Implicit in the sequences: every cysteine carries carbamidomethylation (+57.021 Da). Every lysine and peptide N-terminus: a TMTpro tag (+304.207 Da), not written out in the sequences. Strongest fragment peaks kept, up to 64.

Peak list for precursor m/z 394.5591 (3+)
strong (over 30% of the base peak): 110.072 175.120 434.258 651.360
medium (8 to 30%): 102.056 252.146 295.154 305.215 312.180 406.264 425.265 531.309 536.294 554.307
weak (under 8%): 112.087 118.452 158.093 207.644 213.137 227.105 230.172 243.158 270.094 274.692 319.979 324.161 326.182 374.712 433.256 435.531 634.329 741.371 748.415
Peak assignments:
* 175.120 = y1
* 312.180 = y2
* 425.265 = y3
* 213.137 = y3++
* 554.307 = y4
* 651.360 = y5
* 326.182 = y5++
* 748.415 = y6
* 374.712 = y6++
* 434.258 = b1
* 531.309 = b2
* 158.093 = y1-NH3
* 295.154 = y2-NH3
* 536.294 = y4-H2O
* 634.329 = y5-NH3
* 406.264 = a1
* 227.105 = internal PE
* 102.056 = immonium E
* 110.072 = immonium H
* 112.087 = immonium R-NH3
* 305.215 = tag ion
Peptide: EPPEIHR 99%
Molecular formula: C46[13C]7H85N13[15N]2O15
Error: +2.5 ppm
Explained intensity: 88%
Protein match: FERM domain-containing protein 5 (Frmd5, Q6P5H6)
Location: 337-343
Neutral mass: 1180.655 Da
Order taken from the database: none

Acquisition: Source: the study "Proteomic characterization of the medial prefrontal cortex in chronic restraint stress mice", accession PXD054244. Source organism: Mus musculus. Conditions of this sample: material: medial prefrontal cortex. The sample was digested using trypsin. The mass spectrometer used for acquisition was Orbitrap Fusion Lumos.